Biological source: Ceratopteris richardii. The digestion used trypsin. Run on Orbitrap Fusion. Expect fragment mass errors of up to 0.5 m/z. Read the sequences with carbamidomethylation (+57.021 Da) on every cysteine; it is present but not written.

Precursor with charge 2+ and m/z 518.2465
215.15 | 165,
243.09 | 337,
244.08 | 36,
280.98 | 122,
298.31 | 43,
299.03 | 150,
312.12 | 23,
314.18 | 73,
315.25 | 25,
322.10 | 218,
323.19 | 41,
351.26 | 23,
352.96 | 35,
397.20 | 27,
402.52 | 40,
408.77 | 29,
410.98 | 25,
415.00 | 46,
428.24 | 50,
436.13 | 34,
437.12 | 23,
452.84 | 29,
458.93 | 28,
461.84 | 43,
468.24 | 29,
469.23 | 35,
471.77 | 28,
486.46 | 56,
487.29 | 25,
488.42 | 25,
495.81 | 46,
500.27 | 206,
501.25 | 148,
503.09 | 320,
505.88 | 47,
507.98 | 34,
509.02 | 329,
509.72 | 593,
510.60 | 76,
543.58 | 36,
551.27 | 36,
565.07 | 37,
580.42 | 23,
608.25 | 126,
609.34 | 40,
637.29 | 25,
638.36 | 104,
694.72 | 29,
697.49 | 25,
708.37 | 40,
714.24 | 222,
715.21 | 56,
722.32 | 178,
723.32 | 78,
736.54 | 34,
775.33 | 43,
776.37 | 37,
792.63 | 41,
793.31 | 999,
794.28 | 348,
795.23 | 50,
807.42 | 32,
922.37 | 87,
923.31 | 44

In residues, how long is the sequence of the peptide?
Length: 9 residues.

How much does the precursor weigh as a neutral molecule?
Neutral mass = 2 × (m/z − 1.00728) = 1034.478 Da.

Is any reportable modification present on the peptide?
None to report.

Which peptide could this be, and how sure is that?
1) IEANGNDFR: 99%

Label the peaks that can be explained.
a2: 215.15
b2: 243.09
b3: 314.18
y2: 322.10
b4: 428.24
b5-NH3: 468.24
precursor-H2O++: 509.02
y4: 551.27
y5: 608.25
y5 isotope: 609.34
b7: 714.24
b7 isotope: 715.21
y6: 722.32
y6 isotope: 723.32
y7-H2O: 775.33
y7: 793.31
y7 isotope: 794.28
y8: 922.37
y8 isotope: 923.31

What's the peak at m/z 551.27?
What appears at m/z 551.27 is y4, namely the last 4 residues (NDFR), charge 1+.

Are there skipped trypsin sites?
It has none.

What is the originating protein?
trans-cinnamate 4-monooxygenase (KP509_03G011600, A0A8T2V064), residues 454 to 462; the same sequence is also encoded elsewhere (other genes: 5).